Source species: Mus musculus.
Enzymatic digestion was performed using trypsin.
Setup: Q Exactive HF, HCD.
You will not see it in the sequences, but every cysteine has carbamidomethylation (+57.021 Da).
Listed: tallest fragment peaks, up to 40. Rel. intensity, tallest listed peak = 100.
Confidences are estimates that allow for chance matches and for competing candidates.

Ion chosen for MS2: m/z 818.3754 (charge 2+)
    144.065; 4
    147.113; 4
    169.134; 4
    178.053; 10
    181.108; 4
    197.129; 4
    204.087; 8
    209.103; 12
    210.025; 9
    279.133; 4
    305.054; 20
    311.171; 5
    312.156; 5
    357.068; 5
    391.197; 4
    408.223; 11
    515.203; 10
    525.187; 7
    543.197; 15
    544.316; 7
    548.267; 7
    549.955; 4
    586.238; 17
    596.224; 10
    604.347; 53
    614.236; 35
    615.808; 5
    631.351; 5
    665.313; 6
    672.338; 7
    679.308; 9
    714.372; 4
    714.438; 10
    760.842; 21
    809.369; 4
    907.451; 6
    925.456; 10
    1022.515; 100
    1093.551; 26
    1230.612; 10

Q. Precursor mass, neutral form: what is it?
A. 1634.736 Da, i.e. (m/z − 1.00728) × 2.

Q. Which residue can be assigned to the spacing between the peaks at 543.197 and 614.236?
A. Here the gap is 71.039, a match for alanine (A) with its residue mass of 71.037.

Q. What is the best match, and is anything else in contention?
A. {"SCGTHAPYMRPVYP": "99%"}

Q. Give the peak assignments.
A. 169.134 = internal-PV-CO | 181.108 = internal-HA-CO | 197.129 = internal-PV | 209.103 = internal-HA | 279.133 = y2 | 515.203 = a5 | 525.187 = b5-H2O | 543.197 = b5 | 548.267 = internal-PYMR | 586.238 = a6 | 596.224 = b6-H2O | 614.236 = b6 | 615.808 = y10++ | 631.351 = y5 | 679.308 = b12++ | 760.842 = b13++ | 809.369 = p-H2O++ | 925.456 = y7 | 1022.515 = y8 | 1093.551 = y9 | 1230.612 = y10

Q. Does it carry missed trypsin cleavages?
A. No missed sites.

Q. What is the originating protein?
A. Autotaxin (Enpp2, Q9R1E6), residues 193 to 206.

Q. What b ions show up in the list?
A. b5, b6, b12 and b13.

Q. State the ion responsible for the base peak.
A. m/z 1022.515: y8, the last 8 residues (PYMRPVYP), charge 1+.